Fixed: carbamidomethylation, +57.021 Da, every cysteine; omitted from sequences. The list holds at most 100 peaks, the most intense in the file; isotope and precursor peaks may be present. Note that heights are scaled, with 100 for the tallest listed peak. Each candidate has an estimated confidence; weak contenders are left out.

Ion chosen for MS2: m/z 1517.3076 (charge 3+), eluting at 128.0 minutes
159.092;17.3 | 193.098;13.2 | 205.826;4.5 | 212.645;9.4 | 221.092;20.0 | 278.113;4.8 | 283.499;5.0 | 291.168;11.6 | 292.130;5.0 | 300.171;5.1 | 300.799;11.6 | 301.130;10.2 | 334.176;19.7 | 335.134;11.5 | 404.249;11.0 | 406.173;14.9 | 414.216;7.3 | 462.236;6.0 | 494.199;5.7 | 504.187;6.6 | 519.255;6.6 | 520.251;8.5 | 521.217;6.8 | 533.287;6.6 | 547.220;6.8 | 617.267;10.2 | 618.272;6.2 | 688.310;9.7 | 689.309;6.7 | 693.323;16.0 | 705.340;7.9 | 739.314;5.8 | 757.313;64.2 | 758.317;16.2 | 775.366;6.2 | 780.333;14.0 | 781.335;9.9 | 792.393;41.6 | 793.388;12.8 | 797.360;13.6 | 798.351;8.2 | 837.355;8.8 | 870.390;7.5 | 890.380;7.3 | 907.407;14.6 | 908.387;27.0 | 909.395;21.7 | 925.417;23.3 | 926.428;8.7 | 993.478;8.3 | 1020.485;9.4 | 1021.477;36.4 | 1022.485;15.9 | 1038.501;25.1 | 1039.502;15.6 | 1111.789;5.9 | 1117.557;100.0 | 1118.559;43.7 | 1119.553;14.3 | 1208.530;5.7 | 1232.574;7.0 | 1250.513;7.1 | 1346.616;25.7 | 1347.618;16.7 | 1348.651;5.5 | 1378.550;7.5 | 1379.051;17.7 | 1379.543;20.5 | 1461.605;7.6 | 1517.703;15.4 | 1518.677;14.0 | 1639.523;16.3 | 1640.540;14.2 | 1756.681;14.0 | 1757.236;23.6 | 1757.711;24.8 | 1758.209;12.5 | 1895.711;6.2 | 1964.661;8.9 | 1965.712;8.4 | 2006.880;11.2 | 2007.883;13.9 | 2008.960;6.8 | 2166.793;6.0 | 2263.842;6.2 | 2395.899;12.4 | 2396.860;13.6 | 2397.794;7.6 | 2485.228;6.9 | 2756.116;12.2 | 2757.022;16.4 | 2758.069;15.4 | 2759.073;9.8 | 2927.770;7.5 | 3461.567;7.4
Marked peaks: 291.168 is y3 +GSK, 404.249 is y4 +I, 533.287 is y5 +E, 693.323 is y6 +C, 792.393 is y7 +V, 907.407 is y8 +D, 1020.485 is y9 +I, 1117.557 is y10 +P, 1232.574 is y11 +D, 1346.616 is y12 +N, 2756.116 is y25, 1378.550 is y25++, 1756.681 is y31++, 221.092 is b2 +GY, 334.176 is b3 +I, 520.251 is b4 +W, 797.360 is b6 +NY, 925.417 is b8 +GA, 1038.501 is b9 +I, 775.366 is y7-NH3, 890.380 is y8-NH3, 617.267 is b5-NH3, 780.333 is b6-NH3, 837.355 is b7-NH3, 908.387 is b8-NH3, 1021.477 is b9-NH3, 193.098 is a2, 278.113 is internal-NY, 292.130 is internal-YGA, 300.171 is internal-IW, 301.130 is internal-WN, 335.134 is internal-NYG, 406.173 is internal-NYGA, 494.199 is internal-PGHSD, 757.313 is internal-PQTWED, 159.092 is Imm-W, 618.272 is b5-NH3 M+1, 758.317 is internal-PQTWED M+1, 781.335 is b6-NH3 M+1, 909.395 is b8-NH3 M+1, 926.428 is b8 M+1, 1022.485 is b9-NH3 M+1, 1039.502 is b9 M+1, 1118.559 is y10 M+1, 1119.553 is y10 M+2, 1347.618 is y12 M+1, 1379.051 is y25++ M+1, 1379.543 is y25++ M+2
Best candidate: GYIWNYGAIPQTWEDPGHSDEHTGCCGDNDPIDVCEIGSK (confidence 90%)
Mods: only the fixed ones; Error: +1.1 ppm; Matched intensity: 65%; Bond coverage: 17 of 39; Species: Rattus norvegicus; Order not fixed by the main ion series: G1-Y2, N5-Y6, G7-A8, P10-D15, P16-D28, G38-K40

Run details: The sample under study is from Rattus norvegicus. Sample conditions: strain: Sprague-Dawley; material: liver; treatment: none (standard diet alone); dose: 0 mg/kg body weight; medium: standard diet; time: 12 weeks. Peptides were generated by digestion with trypsin. Mass spectrometer: Q Exactive. Fragmentation method: HCD.